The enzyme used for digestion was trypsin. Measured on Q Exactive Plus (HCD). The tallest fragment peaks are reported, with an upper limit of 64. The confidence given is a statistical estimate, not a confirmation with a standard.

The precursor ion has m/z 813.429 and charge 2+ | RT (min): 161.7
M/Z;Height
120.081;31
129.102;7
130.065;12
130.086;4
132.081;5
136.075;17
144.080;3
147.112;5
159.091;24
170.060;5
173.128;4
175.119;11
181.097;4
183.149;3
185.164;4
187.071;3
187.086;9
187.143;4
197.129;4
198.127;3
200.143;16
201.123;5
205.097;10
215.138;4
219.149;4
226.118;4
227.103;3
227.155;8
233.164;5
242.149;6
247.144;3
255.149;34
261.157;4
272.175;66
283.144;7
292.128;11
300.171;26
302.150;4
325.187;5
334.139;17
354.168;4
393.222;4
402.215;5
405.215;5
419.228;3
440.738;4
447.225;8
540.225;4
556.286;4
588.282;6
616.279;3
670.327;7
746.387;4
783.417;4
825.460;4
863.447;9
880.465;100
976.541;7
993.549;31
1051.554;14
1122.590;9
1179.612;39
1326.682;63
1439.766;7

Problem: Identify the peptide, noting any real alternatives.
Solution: WLFGELPLNYFAR (prob. 0.99)

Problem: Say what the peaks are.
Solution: 880.465 is y7, 272.175 is a2, 1326.682 is y11, 1179.612 is y10, 120.081 is Imm-F, 993.549 is y8, 300.171 is b2, 159.091 is Imm-W, 136.075 is Imm-Y, 334.139 is int(FGE), 175.119 is y1, 205.097 is int(FG), 863.447 is y7-NH3, 1122.590 is y9, 447.225 is int(LFGE), 670.327 is y5, 1439.766 is y12, 233.164 is int(LF-CO), 325.187 is int(PLN), 783.417 is y6, 393.222 is y3, 261.157 is int(LF), 556.286 is y4, 440.738 is y7^2+, 746.387 is b6, 187.071 is int(GE)

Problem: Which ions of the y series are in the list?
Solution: y1, y3, y4, y5, y6, y7, y8, y9, y10, y11 and y12.

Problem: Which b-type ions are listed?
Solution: b2 and b6.